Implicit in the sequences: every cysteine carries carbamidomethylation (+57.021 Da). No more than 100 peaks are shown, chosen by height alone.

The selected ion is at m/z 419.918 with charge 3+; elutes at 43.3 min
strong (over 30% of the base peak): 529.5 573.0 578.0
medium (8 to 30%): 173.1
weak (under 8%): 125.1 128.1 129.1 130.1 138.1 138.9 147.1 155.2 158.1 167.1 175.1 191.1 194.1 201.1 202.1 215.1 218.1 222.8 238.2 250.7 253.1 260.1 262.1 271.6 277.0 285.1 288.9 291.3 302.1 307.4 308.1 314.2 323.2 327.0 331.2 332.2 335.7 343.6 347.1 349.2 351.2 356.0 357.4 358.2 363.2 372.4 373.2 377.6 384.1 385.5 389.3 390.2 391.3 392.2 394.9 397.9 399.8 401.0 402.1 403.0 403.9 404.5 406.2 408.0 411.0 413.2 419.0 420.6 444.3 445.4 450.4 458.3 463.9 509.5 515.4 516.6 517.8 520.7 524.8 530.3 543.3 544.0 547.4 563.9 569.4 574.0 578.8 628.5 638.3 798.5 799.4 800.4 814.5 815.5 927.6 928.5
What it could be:
1. LSMKPWALLAK: 0.99
Chemical formula: C60H100N14O13S | Monoisotopic mass: 1256.7315 Da | Explained intensity: 61% | Bonds covered: 6 of 10 | Protein match: Uncharacterized protein (Tb11.02.5670, Q384N9) | Position in protein: 110-120 | Organism: Trypanosoma brucei | Neutral mass: 1256.732 Da
Peaks accounted for: 129.1 y1-H2O+; 173.1 a2+; 331.2 y3+; 444.3 y4+; 445.4 y4+ isotope; 463.9 y8++; 529.5 y9++; 563.9 y10-H2O++; 573.0 y10++; 798.5 y7+; 799.4 y7+ isotope

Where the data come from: The material is from Trypanosoma brucei brucei TREU927. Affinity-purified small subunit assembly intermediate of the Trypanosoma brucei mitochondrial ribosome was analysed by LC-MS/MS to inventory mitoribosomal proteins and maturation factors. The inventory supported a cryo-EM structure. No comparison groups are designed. Experimental condition: strain: TREU927; material: affinity-purified mitoribosomal small subunit assembly intermediate. The proteins were cleaved with trypsin. Spectra were acquired on LTQ Orbitrap Elite. Low-resolution MS/MS; allow 0.5 m/z on fragment masses.